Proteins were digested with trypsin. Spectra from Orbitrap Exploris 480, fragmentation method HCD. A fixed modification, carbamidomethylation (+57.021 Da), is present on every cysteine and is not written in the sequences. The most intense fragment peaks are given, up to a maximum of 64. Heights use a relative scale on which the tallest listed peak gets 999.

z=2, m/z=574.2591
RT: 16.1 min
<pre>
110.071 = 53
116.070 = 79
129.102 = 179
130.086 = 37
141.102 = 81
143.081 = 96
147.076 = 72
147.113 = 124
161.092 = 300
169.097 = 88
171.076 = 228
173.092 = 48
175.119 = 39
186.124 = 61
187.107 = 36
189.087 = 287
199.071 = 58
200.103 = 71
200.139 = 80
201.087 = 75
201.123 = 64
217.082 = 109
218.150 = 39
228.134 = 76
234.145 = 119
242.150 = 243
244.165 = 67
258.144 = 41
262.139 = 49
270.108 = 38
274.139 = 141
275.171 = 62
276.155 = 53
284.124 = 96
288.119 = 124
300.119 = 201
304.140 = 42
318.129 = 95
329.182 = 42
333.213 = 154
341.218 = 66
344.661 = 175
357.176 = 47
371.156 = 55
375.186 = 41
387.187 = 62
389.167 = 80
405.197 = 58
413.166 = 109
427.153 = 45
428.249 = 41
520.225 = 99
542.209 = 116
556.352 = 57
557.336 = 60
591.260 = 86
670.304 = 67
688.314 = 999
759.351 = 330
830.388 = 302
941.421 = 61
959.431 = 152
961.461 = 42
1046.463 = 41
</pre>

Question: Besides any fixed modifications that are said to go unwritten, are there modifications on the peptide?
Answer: No, nothing to report.

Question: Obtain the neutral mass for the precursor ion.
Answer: Take the m/z, subtract 1.00728, multiply what remains by 2, and you get 1146.504 Da.

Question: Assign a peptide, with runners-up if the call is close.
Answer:
#1 TSEAAPADEEK	99%

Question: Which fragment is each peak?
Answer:
mz,ion
688.314,y6
759.351,y7
830.388,y8
161.092,a2
189.087,b2
171.076,b2-H2O
300.119,b3-H2O
129.102,y1-H2O
344.661,y6(2+)
959.431,y9
147.113,y1
288.119,int SEA
542.209,int PADEE
217.082,int SE
413.166,int PADE
520.225,y4
284.124,int PAD
143.081,int AA
318.129,b3
169.097,int AP
591.260,y5
141.102,int AP-CO
389.167,b4
201.087,int EA
670.304,y6-H2O
387.187,y3-H2O
941.421,y9-H2O
199.071,int SE-H2O
405.197,y3
371.156,b4-H2O
276.155,y2
173.092,int EA-CO
258.144,y2-H2O
1046.463,y10
270.108,int SEA-H2O
130.086,y1-NH3

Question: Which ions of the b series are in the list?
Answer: b2, b3 and b4.

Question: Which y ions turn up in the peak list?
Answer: y1, y2, y3, y4, y5, y6, y7, y8, y9 and y10.

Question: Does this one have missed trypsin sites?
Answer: Zero.

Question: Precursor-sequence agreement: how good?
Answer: The error is -0.4 ppm, given a calculated m/z of 574.2593.